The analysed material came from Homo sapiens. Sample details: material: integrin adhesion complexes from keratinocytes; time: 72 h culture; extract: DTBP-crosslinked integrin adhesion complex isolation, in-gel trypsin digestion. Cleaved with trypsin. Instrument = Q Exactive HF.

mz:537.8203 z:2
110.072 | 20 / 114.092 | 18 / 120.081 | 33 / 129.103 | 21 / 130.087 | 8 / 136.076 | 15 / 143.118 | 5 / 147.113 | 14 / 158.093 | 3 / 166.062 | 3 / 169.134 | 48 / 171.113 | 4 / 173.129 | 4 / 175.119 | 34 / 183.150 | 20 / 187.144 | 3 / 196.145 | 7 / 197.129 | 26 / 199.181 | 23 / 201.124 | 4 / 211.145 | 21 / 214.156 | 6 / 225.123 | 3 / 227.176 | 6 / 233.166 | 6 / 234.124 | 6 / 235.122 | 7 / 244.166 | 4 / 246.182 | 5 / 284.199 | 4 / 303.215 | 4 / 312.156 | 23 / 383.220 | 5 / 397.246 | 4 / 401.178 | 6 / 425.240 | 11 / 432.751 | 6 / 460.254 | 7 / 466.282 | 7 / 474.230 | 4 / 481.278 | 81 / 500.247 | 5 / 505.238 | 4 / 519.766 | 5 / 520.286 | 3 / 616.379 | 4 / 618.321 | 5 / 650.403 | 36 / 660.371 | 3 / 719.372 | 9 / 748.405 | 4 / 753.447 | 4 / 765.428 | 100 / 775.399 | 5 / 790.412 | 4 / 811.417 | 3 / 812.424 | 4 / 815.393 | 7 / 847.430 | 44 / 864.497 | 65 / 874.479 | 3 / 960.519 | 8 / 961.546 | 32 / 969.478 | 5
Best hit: LPVDIAYKR
Assignment confidence: secure
Lower-ranked matches: nothing close
Chemical formula: C50H83N13O13; Error: +2.5 ppm; Explained intensity: 61%; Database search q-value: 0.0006; Source protein: Desmoplakin (DSP, P15924); Residues: 2386-2394; Taxon: Homo sapiens; Observed mass: 1073.626 Da; Order not shown by the fragments: I5-A6
Labelled peaks: 136.076 is imm(Y), 158.093 is y1-NH3, 169.134 is int(PV-CO), 175.119 is y1, 183.150 is a2, 197.129 is int(PV), 211.145 is b2, 303.215 is y2, 312.156 is int(PVD), 383.220 is y6^2, 397.246 is a4, 425.240 is b4, 432.751 is y7^2, 466.282 is y3, 481.278 is y8^2, 520.286 is y4-NH3, 650.403 is y5, 748.405 is y6-NH3, 765.428 is y6, 864.497 is y7, 961.546 is y8